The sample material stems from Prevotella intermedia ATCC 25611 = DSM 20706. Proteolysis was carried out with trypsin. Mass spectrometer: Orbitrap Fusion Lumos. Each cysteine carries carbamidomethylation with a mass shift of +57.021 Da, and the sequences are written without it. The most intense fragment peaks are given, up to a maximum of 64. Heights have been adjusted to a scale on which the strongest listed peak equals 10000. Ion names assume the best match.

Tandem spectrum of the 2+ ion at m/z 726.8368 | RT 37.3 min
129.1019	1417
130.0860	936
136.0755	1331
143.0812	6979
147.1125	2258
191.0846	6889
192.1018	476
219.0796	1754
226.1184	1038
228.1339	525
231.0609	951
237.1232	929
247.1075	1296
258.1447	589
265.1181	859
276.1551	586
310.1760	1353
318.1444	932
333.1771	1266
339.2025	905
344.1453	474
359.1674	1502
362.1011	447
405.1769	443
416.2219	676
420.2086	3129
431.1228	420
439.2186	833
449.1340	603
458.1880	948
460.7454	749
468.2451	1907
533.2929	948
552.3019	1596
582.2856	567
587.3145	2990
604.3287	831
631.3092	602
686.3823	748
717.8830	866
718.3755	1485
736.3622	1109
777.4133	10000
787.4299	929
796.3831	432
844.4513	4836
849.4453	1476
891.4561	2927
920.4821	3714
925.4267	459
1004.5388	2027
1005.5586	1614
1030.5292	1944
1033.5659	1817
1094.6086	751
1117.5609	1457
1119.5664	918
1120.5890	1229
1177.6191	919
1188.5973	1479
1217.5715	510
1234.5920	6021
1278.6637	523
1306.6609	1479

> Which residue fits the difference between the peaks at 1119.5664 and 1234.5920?
Measured gap 115.0256 versus residue mass 115.0269: a match to asparagine (N) with deamidation.

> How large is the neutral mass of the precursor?
Using (m/z − 1.00728) × 2, the mass is 1451.659 Da.

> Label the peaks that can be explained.
147.1125 = y1, 310.1760 = y2, 439.2186 = y3, 552.3019 = y4, 777.4133 = y6, 891.4561 = y7, 1004.5388 = y8, 1119.5664 = y9, 1234.5920 = y10, 219.0796 = b2, 449.1340 = b4, 129.1019 = y1-H2O, 130.0860 = y1-NH3, 1217.5715 = y10-NH3, 431.1228 = b4-H2O, 191.0846 = a2, 339.2025 = int. PQL, 344.1453 = int. N[Deamidated]DL, 362.1011 = int. MN[Deamidated]D, 458.1880 = int. N[Deamidated]DLN, 468.2451 = int. PQLE, 631.3092 = int. PQLEY, 136.0755 = imm Y

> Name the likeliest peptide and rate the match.
SMN[Deamidated]DLNPQLEYK (99%)